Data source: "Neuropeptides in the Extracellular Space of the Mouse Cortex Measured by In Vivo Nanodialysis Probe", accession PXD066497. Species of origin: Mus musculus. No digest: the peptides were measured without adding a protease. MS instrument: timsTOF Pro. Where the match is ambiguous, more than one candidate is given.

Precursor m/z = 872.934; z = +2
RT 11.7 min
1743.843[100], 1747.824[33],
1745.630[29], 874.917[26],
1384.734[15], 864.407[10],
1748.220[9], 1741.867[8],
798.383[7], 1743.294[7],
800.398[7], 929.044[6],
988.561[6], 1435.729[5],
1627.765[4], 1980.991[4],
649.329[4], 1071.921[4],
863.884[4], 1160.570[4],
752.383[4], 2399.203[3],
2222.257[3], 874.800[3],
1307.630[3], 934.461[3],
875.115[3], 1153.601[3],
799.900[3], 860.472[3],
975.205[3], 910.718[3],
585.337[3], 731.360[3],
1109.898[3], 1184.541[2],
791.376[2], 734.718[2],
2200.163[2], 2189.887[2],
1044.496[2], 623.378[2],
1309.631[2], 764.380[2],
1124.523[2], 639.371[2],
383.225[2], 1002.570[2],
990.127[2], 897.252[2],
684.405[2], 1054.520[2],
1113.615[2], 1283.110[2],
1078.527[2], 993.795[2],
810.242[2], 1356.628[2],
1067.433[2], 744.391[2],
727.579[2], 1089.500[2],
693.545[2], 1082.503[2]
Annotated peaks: 1384.73 is y12, 1160.57 is b12, 1307.63 is b13 +F, 1435.73 is b14 +K, 799.90 is b15²⁺ +Y
Call: SSADSPPRPPPAFKYQ [highly likely, 90%]
Mods: none
Molecular formula: C79H117N21O24
Monoisotopic mass: 1743.8580 Da
Share of listed intensity explained: 8%
Cleavages seen: 5 of 15
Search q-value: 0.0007
Protein match: Reticulon-4 (Rtn4, Q99P72)
Location: 12-27
Organism: Mus musculus